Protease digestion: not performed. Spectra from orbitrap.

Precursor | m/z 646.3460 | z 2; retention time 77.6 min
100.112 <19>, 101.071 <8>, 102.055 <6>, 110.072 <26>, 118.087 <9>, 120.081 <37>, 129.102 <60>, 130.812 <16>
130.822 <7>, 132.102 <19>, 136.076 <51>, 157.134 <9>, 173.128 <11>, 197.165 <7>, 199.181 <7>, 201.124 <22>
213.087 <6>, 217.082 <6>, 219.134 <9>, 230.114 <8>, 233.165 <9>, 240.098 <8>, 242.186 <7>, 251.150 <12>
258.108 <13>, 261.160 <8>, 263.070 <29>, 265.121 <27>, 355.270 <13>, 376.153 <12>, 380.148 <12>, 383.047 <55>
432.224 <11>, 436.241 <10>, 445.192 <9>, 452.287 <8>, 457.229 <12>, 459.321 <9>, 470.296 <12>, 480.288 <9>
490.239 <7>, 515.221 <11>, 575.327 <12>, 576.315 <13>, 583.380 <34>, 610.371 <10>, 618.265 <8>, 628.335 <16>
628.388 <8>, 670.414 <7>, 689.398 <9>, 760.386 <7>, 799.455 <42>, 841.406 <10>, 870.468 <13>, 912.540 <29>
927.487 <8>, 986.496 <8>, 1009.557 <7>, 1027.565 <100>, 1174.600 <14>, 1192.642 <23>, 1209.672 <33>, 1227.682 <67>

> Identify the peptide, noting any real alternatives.
KLLDISELDM(ox)V (prob. 99%)

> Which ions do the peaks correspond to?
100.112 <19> ?, 101.071 <8> ?, 102.055 <6> imm(E), 110.072 <26> ?, 118.087 <9> y1, 120.081 <37> ?, 129.102 <60> ?, 130.812 <16> ?
130.822 <7> ?, 132.102 <19> ?, 136.076 <51> ?, 157.134 <9> ?, 173.128 <11> ?, 197.165 <7> ?, 199.181 <7> ?, 201.124 <22> y2-CH4SO
213.087 <6> ?, 217.082 <6> ?, 219.134 <9> ?, 230.114 <8> ?, 233.165 <9> ?, 240.098 <8> ?, 242.186 <7> b2, 251.150 <12> ?
258.108 <13> ?, 261.160 <8> ?, 263.070 <29> ?, 265.121 <27> y2, 355.270 <13> b3, 376.153 <12> int LDM(ox), 380.148 <12> y3, 383.047 <55> ?
432.224 <11> ?, 436.241 <10> ?, 445.192 <9> int DISE, 452.287 <8> b4-H2O, 457.229 <12> ?, 459.321 <9> ?, 470.296 <12> b4, 480.288 <9> ?
490.239 <7> ?, 515.221 <11> ?, 575.327 <12> ?, 576.315 <13> ?, 583.380 <34> b5, 610.371 <10> ?, 618.265 <8> ?, 628.335 <16> ?
628.388 <8> ?, 670.414 <7> b6, 689.398 <9> ?, 760.386 <7> ?, 799.455 <42> b7, 841.406 <10> ?, 870.468 <13> ?, 912.540 <29> b8
927.487 <8> ?, 986.496 <8> ?, 1009.557 <7> b9-H2O, 1027.565 <100> b9, 1174.600 <14> b10, 1192.642 <23> ?, 1209.672 <33> ?, 1227.682 <67> ?

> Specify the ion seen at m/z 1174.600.
mz=1174.600; ion=b10; description=the first 10 residues (KLLDISELDM), charge 1+

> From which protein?
Negative elongation factor A (NELFA, Q9H3P2), residues 255 to 265.

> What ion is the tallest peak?
It is b9 at m/z 1027.565: the first 9 residues (KLLDISELD), charge 1+.

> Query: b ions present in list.
b2, b3, b4, b5, b6, b7, b8, b9 and b10.